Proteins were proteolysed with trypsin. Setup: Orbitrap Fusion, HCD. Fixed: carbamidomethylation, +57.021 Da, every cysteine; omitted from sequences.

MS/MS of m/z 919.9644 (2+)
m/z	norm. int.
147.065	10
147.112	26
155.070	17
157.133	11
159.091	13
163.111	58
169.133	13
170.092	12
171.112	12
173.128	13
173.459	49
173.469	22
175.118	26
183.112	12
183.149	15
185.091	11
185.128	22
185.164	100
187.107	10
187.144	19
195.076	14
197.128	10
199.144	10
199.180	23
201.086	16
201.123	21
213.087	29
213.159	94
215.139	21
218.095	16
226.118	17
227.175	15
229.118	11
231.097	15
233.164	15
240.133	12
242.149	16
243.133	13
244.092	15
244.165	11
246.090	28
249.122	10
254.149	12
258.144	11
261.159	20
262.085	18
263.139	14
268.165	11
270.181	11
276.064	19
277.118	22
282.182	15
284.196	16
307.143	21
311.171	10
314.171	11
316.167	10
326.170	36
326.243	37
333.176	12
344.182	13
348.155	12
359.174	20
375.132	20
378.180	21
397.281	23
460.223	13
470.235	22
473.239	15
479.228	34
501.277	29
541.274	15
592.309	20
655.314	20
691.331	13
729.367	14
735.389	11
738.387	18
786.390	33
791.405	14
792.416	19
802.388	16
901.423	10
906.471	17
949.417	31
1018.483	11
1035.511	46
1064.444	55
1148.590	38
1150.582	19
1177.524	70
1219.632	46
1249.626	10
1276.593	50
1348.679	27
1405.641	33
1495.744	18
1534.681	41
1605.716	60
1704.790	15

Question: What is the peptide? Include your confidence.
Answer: ETLFEAIENSLLTACK (confidence 0.99)

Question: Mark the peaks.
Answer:
1219.632,y11
1035.511,y9
1148.590,y10
326.170,b3-H2O
479.228,y4
213.087,b2-H2O
1348.679,y12
147.112,y1
378.180,y3
307.143,y2
592.309,y5
1495.744,y13
906.471,y8
231.097,b2
473.239,b4-H2O
344.182,b3
691.331,b6
348.155,internal FEA
314.171,internal EAI
1018.483,y9-NH3

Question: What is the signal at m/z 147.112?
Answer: The peak at m/z 147.112 comes from y1, that is, the last residue (K), charge 1+.

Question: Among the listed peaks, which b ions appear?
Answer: b2, b3 and b6.

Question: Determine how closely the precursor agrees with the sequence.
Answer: The calculated m/z equals 919.9639; accordingly, the error equals +0.6 ppm.

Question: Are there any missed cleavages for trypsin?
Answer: It has none.